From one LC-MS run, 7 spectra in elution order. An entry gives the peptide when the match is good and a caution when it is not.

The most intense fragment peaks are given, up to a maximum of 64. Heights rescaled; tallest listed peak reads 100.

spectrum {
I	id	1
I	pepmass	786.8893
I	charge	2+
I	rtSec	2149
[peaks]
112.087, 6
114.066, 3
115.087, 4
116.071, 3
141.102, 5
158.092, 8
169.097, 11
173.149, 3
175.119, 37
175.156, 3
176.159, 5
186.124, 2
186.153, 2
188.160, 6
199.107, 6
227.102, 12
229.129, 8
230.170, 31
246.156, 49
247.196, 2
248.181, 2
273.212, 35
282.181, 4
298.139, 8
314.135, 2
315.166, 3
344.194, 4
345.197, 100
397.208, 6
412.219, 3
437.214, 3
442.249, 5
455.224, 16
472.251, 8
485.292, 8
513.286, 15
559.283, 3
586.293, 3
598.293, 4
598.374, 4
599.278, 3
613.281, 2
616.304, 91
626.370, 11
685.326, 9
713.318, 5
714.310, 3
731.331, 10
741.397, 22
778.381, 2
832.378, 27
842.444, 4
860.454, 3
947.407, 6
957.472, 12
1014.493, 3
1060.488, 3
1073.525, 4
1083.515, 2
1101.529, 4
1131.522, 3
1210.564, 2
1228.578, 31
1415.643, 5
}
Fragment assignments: 175.119 (y1 +R); 246.156 (y2 +A); 472.251 (y4 +PE); 559.283 (y5 +S); 616.304 (y6 +G); 731.331 (y7 +N(+0.98)); 832.378 (y8 +T); 947.407 (y9 +D); 1060.488 (y10 +L); 1131.522 (y11 +A); 1228.578 (y12 +P); 345.197 (b1 +(+229.16)-D); 442.249 (b2 +P); 513.286 (b3 +A); 626.370 (b4 +L); 741.397 (b5 +D); 842.444 (b6 +T); 957.472 (b7 +N(+0.98)); 1014.493 (b8 +G); 1101.529 (b9 +S); 158.092 (y1-NH3); 229.129 (y2-NH3); 455.224 (y4-NH3); 598.293 (y6-H2O); 599.278 (y6-NH3); 713.318 (y7-H2O); 714.310 (y7-NH3); 1210.564 (y12-H2O); 1083.515 (b9-H2O); 485.292 (a3); 598.374 (a4); 1073.525 (a9); 778.381 (p-NH3++); 141.102 (int. PA-CO); 169.097 (int. PA); 199.107 (int. PE-CO); 227.102 (int. PE); 282.181 (int. PAL); 298.139 (int. PEA); 314.135 (int. SPE); 397.208 (int. PALD); 613.281 (int. PALDTN(+0.98)); 112.087 (imm(R-NH3)); 230.170 (cleaved tag)
Ranked matches: {"(+229.16)-DPALDTN(+0.98)GSPEAR": 0.99}
Formula: C62[13C]4H106N17[15N]O26 | Calculated mass: 1571.7630 Da | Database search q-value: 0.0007 | Protein's organism: Oryctolagus cuniculus

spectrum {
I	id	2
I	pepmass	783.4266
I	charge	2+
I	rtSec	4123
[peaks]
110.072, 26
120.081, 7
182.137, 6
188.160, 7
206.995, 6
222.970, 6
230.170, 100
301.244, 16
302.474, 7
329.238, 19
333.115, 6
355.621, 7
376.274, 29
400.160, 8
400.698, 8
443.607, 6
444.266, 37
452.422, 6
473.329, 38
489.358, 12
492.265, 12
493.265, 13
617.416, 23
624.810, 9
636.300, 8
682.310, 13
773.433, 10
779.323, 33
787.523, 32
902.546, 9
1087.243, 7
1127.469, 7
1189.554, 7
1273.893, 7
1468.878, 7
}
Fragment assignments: 376.274 (y1 +K(+229.16)); 489.358 (y2 +L); 617.416 (y4 +GA); 787.523 (y6 +GI); 902.546 (y7 +N(+0.98)); 329.238 (b1 +(+229.16)-V); 444.266 (b2 +D); 779.323 (b5 +C(+45.99)AN(+0.98)); 301.244 (a1); 230.170 (cleaved tag)
Ranked matches: {"(+229.16)-VDC(+45.99)AN(+0.98)GIGALK(+229.16)": 0.90}
Formula: C61[13C]8H118N14[15N]2O20S2 | Calculated mass: 1564.8359 Da | Protein's organism: Oryctolagus cuniculus

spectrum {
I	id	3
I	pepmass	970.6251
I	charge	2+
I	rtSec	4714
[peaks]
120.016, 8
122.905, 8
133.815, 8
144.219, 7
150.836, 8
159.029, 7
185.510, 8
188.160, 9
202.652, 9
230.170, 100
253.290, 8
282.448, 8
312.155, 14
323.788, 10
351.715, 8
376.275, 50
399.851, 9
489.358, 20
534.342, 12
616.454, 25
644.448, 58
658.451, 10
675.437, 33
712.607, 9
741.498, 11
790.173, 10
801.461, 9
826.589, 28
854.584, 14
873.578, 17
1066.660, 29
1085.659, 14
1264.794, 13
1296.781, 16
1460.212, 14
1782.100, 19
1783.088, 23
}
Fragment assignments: 376.275 (y1 +K(+229.16)); 489.358 (y2 +L); 675.437 (y3 +W); 873.578 (y5 +VV); 1085.659 (y7 +PD); 644.448 (b2 +(+229.16)-GK(+229.16)); 741.498 (b3 +P); 854.584 (b4 +I); 1066.660 (b6 +PD); 1264.794 (b8 +VV); 616.454 (a2); 826.589 (a4); 312.155 (int. PDV); 230.170 (cleaved tag)
Ranked matches: {"(+229.16)-GK(+229.16)PIPDVVWLK(+229.16) isolated at M+1": 0.99}
Formula: C85[13C]12H158N17[15N]3O20 | Calculated mass: 1938.2275 Da | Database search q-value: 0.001 | Protein's organism: Oryctolagus cuniculus

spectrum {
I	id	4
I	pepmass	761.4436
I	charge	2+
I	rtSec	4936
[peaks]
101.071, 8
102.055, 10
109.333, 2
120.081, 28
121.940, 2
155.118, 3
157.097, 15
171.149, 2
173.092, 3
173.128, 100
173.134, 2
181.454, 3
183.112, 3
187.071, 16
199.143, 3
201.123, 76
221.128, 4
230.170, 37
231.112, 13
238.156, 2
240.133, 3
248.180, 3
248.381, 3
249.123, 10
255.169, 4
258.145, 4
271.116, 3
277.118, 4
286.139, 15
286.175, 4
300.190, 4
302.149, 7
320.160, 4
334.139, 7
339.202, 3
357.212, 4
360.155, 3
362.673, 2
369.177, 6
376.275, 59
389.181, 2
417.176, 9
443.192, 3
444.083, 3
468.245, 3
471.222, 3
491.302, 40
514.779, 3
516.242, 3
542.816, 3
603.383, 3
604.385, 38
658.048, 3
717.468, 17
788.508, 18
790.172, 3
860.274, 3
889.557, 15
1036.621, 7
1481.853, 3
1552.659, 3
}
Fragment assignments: 376.275 (y1 +K(+229.16)); 491.302 (y2 +D); 604.385 (y3 +L); 717.468 (y4 +L); 788.508 (y5 +A); 889.557 (y6 +T); 1036.621 (y7 +F); 201.123 (b2 +TV); 300.190 (b3 +V); 357.212 (b4 +G); 183.112 (b2-H2O); 339.202 (b4-H2O); 468.245 (b5-H2O); 173.128 (a2); 157.097 (int. VG); 171.149 (int. VV-CO); 173.092 (int. TA); 187.071 (int. GE); 199.143 (int. VV); 221.128 (int. FT-CO); 231.112 (int. FT-H2O); 249.123 (int. FT); 277.118 (int. EF); 286.139 (int. VGE); 286.175 (int. TAL); 302.149 (int. FTA-H2O); 320.160 (int. FTA); 334.139 (int. GEF); 102.055 (imm(E)); 120.081 (imm(F)); 230.170 (cleaved tag)
Ranked matches: {"TVVGEFTALLDK(+229.16)": 0.99}
Formula: C67[13C]4H117N14[15N]O21 | Calculated mass: 1520.8653 Da | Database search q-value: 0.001 | Protein's organism: Oryctolagus cuniculus

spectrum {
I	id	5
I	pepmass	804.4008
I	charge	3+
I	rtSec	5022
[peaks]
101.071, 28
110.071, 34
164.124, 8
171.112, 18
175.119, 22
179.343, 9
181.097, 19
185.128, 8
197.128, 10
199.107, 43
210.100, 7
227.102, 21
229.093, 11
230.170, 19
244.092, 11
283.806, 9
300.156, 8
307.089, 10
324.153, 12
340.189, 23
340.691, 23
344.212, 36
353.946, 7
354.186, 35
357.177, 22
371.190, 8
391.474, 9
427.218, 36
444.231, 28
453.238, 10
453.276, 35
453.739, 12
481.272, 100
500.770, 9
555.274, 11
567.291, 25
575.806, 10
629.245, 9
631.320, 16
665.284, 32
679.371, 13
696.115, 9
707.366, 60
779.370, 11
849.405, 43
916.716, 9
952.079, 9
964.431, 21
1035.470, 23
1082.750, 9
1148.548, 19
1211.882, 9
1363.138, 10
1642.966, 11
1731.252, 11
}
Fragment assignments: 175.119 (y1 +R); 665.284 (y6); 849.405 (y8 +AL); 964.431 (y9 +D); 1035.470 (y10 +A); 1148.548 (y11 +L); 344.212 (b1 +(+229.16)-N); 481.272 (b2 +H); 707.366 (b4 +PE); 354.186 (b4++); 453.238 (b6++ +PT); 567.291 (b8++ +LD); 631.320 (b9++ +Q); 307.089 (y2-NH3); 444.231 (b6-H2O++); 500.770 (b7-H2O++); 453.276 (a2); 679.371 (a4); 171.112 (int. LG); 181.097 (int. PT-H2O); 185.128 (int. LA); 199.107 (int. PT); 227.102 (int. PE); 229.093 (int. GGN); 244.092 (int. DQ); 300.156 (int. LAD); 324.153 (int. PEP); 357.177 (int. LDQ); 371.190 (int. LADA); 427.218 (int. PTLD); 555.274 (int. PTLDQ); 101.071 (imm(Q)); 110.071 (imm(H)); 230.170 (cleaved tag); 453.739 (b6++ isotope)
Ranked matches: {"(+229.16)-NHPEPTLDQLADALGGNLC(+45.99)R isolated at M+2": 0.99}
Formula: C98[13C]4H166N29[15N]O33S2 | Calculated mass: 2408.1780 Da | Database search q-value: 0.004 | Protein's organism: Oryctolagus cuniculus

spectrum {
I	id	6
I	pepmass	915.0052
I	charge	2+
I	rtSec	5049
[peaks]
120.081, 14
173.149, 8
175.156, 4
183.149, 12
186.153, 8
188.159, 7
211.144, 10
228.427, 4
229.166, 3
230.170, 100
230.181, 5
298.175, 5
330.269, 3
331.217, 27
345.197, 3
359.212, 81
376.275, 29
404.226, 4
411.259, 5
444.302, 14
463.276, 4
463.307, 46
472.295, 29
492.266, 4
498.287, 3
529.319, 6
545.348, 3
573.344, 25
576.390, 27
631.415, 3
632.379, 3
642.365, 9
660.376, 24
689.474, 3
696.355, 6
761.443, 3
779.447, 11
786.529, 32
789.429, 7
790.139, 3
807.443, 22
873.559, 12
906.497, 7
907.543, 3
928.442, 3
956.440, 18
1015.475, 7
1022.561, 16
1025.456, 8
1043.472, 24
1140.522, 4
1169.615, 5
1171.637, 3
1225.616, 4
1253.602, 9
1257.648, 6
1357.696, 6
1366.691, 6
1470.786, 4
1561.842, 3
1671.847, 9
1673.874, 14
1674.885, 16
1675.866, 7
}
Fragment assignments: 376.275 (y1 +K(+229.16)); 463.307 (y2 +S); 576.390 (y3 +I); 689.474 (y4 +I); 786.529 (y5 +P); 873.559 (y6 +S); 1022.561 (y7 +C(+45.99)); 1169.615 (y8 +F); 1357.696 (y10 +TS); 1470.786 (y11 +L); 359.212 (b1 +(+229.16)-E); 472.295 (b2 +L); 573.344 (b3 +T); 660.376 (b4 +S); 807.443 (b5 +F); 956.440 (b6 +C(+45.99)); 1043.472 (b7 +S); 1140.522 (b8 +P); 1253.602 (b9 +I); 1366.691 (b10 +I); 642.365 (b4-H2O); 789.429 (b5-H2O); 1025.456 (b7-H2O); 331.217 (a1); 444.302 (a2); 545.348 (a3); 632.379 (a4); 779.447 (a5); 928.442 (a6); 1015.475 (a7); 1225.616 (a9); 183.149 (int. PI-CO); 211.144 (int. PI); 298.175 (int. SPI); 411.259 (int. SPII); 120.081 (imm(F)); 230.170 (cleaved tag)
Ranked matches: {"(+229.16)-ELTSFC(+45.99)SPIISK(+229.16)": 0.99}
Formula: C76[13C]8H139N15[15N]2O23S2 | Calculated mass: 1827.9880 Da | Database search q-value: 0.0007 | Protein's organism: Oryctolagus cuniculus

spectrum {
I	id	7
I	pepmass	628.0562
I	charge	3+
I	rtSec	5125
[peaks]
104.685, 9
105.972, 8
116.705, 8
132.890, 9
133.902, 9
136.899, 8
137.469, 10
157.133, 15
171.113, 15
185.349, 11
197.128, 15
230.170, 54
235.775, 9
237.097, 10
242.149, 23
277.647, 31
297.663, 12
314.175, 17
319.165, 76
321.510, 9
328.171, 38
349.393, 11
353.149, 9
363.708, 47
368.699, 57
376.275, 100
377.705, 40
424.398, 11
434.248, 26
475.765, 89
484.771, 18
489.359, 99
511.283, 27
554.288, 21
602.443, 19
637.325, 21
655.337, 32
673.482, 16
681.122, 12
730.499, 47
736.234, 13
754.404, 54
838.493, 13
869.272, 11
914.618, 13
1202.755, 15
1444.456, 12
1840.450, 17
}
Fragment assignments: 376.275 (y1 +K(+229.16)); 489.359 (y2 +L); 602.443 (y3 +I); 673.482 (y4 +A); 730.499 (y5 +G); 914.618 (y7 +AL); 554.288 (b3 +(+229.16)-H(+15.99)GN); 277.647 (b3++); 655.337 (b4 +T); 328.171 (b4++); 754.404 (b5 +V); 377.705 (b5++); 434.248 (b6++ +L); 484.771 (b7++ +T); 637.325 (b4-H2O); 319.165 (b4-H2O++); 368.699 (b5-H2O++); 475.765 (b7-H2O++); 511.283 (b8-H2O++); 171.113 (int. LG); 242.149 (int. ALG); 230.170 (cleaved tag)
Ranked matches: {"(+229.16)-H(+15.99)GNTVLTALGAILK(+229.16)": 0.70}

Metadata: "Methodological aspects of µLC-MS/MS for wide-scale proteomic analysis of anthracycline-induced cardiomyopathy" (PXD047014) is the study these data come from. Taxon: Oryctolagus cuniculus. The peptides result from digestion with trypsin. Spectra were acquired by HCD fragmentation; the instrument was Q Exactive.